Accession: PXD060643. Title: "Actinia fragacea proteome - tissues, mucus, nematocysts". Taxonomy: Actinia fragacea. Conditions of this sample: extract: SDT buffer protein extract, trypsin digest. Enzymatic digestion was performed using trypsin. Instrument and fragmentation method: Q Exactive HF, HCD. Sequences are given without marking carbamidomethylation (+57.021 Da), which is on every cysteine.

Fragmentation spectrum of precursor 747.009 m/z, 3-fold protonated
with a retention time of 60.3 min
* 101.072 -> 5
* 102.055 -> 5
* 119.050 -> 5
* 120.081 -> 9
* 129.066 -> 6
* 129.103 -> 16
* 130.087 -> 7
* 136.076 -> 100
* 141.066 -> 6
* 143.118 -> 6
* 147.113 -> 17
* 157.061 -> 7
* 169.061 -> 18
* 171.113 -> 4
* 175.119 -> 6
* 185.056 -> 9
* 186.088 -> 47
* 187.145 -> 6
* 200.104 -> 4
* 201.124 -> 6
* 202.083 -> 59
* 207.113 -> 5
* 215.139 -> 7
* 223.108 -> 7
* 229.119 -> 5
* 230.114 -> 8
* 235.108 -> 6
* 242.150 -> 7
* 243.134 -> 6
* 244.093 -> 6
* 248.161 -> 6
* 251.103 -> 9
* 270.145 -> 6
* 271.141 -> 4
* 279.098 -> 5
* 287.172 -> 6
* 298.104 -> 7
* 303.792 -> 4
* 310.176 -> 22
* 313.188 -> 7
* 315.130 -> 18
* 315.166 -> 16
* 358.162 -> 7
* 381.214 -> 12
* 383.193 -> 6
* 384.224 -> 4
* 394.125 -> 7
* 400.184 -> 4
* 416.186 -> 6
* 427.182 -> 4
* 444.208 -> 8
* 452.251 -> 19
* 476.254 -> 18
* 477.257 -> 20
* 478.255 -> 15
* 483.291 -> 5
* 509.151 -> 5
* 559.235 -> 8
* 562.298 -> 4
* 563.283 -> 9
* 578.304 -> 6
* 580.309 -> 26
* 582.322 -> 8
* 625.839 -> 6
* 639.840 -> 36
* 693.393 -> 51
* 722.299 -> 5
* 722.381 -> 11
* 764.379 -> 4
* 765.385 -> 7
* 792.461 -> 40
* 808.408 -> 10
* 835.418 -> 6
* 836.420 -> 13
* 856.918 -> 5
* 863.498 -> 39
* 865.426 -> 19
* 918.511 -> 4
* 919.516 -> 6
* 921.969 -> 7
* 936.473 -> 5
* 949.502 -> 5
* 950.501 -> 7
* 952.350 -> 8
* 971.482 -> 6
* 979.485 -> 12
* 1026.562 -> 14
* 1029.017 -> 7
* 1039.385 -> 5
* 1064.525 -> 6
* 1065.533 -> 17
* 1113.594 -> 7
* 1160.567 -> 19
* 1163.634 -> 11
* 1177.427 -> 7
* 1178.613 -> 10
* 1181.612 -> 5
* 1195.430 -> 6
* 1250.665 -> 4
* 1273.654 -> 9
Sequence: SNIEDYDDSSSYAVLQAAYK
Certainty: confident, 99%
Modifications: none | Backbone bonds with an ion: 17 of 19 | Source protein: Major antigen-like (LOC116302485, A0A6P8ILG1) | Protein positions: 2530-2549 | Order not fixed by the main ion series: S1-N2
Marked peaks:
147.11 y1+
310.18 y2+
381.21 y3+
452.25 y4+
580.31 y5+
693.39 y6+
792.46 y7+
863.50 y8+
1026.56 y9+
1113.59 y10+
202.08 b2+
315.17 b3+
444.21 b4+
559.24 b5+
722.30 b6+
952.35 b8+
1039.39 b9+
129.10 y1-H2O+
130.09 y1-NH3+
563.28 y5-NH3+
185.06 b2-NH3+
427.18 b4-NH3+
1195.43 b11-H2O+
287.17 a3+
143.12 internal AV-CO
171.11 internal AV
200.10 internal QA
207.11 internal YA-CO
215.14 internal IE-CO
223.11 internal SY-CO
235.11 internal YA
242.15 internal LQ
243.13 internal IE
251.10 internal SY
271.14 internal QAA
279.10 internal DY
313.19 internal LQA
358.16 internal IED
384.22 internal LQAA
394.13 internal DYD
509.15 internal DYDD
101.07 imm. Q
102.06 imm. E
136.08 imm. Y